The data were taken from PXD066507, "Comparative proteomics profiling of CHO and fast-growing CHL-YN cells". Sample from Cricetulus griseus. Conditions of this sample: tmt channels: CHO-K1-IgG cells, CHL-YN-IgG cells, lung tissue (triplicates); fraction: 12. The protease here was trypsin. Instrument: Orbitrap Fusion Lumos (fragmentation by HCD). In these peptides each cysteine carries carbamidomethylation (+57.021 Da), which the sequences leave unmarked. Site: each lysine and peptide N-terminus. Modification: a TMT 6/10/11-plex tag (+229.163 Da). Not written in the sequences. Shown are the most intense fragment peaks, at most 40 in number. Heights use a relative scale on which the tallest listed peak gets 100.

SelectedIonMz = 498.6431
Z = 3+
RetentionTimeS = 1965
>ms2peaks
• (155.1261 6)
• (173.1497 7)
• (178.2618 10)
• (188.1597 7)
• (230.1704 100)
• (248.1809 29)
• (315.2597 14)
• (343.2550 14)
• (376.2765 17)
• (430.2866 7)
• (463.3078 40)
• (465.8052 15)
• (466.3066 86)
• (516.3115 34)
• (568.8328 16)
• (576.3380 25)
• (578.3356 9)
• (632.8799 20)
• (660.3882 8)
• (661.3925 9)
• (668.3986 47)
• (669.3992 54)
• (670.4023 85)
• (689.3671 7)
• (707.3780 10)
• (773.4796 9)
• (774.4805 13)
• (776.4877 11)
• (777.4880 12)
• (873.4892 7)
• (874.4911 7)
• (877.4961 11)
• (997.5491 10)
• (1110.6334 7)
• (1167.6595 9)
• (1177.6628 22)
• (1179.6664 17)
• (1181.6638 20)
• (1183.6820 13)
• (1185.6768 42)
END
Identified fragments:
| m/z | ion |
|---|---|
| 376.2765 | y1 +K |
| 463.3078 | y2 +S |
| 578.3356 | y3 +D |
| 707.3780 | y4 +E |
| 576.3380 | y6²⁺ +SK |
| 343.2550 | b1 +I |
| 430.2866 | b2 +S |
| 516.3115 | b5²⁺ +KED |
| 689.3671 | y4-H2O |
| 315.2597 | a1 |
| 230.1704 | cleaved tag |
Top candidate: ISKEDSK (80%); alternatively LSKEDSK (15%)
These differ only by I and L, which have the same mass.